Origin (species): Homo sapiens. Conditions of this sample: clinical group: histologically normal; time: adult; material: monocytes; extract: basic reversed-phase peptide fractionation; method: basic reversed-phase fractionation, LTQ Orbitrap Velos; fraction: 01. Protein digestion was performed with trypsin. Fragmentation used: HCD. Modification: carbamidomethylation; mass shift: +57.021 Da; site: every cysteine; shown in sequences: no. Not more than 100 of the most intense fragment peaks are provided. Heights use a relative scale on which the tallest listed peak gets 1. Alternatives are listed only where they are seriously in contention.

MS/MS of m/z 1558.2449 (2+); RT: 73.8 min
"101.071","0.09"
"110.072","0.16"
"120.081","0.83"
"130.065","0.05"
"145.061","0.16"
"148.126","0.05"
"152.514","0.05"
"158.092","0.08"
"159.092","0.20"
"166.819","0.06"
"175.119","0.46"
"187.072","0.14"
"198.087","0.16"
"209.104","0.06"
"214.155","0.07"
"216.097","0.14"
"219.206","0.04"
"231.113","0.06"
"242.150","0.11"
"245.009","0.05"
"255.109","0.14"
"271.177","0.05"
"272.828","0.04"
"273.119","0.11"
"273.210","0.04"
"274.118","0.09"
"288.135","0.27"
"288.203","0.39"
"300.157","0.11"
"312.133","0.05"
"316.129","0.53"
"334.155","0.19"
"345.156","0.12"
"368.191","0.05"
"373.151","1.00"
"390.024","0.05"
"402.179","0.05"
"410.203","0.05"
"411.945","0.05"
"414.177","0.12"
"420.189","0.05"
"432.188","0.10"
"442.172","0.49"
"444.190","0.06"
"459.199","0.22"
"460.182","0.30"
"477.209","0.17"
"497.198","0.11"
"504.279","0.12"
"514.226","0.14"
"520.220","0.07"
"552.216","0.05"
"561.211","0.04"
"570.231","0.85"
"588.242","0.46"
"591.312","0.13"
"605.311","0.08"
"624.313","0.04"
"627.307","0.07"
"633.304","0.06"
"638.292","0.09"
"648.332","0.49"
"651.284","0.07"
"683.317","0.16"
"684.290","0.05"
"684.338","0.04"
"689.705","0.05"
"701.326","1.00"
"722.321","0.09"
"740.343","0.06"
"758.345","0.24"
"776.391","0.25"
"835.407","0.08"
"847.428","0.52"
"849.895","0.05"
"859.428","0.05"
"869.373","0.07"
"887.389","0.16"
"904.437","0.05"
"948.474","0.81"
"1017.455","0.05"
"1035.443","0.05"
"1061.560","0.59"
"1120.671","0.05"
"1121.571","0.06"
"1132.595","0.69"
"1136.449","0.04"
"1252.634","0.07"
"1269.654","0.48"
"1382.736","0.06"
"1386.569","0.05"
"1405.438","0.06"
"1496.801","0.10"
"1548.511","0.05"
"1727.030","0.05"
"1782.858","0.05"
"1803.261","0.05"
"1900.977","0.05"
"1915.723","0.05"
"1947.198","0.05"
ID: [Gln->pyro-Glu]-QGFGSQLGEFWLGNDNIHALTAQGSSELR
Confidence: 0.99
PTMs: cyclisation to pyroglutamate on the N-terminus
Formula: C137H203N39O45
Monoisotopic mass: 3114.4795 Da
Precursor error: -1.4 ppm
Source protein: Ficolin-1 (FCN1, O00602)
Organism: Homo sapiens
Order not fixed by the main ion series: Q1-F3, F10-L12, G13-N16, S26-E27
Peak labels: {"y1": 175.119, "y2": 288.203, "y4": 504.279, "y5": 591.312, "y6": 648.332, "y7": 776.391, "y8": 847.428, "y9": 948.474, "y10": 1061.560, "y11": 1132.595, "y12": 1269.654, "y13": 1382.736, "y17": 1782.858, "b3": 316.129, "b4": 373.151, "b5": 460.182, "b6": 588.242, "b7": 701.326, "b8": 758.345, "b9": 887.389, "y1-NH3": 158.092, "y2-NH3": 271.177, "y12-NH3": 1252.634, "b5-H2O": 442.172, "b6-H2O": 570.231, "b7-H2O": 683.317, "b8-H2O": 740.343, "b9-H2O": 869.373, "a3": 288.135, "a4": 345.156, "a5": 432.188, "int GS": 145.061, "int GE": 187.072, "int SQ-H2O": 198.087, "int HA": 209.104, "int QL-CO": 214.155, "int SQ": 216.097, "int QL": 242.150, "int GSQ-H2O": 255.109, "int GSQ": 273.119, "int LGE": 300.157, "int FW": 334.155, "int FGSQ": 420.189, "int GEFW": 520.220, "imm. Q": 101.071, "imm. H": 110.072, "imm. F": 120.081, "imm. W": 159.092}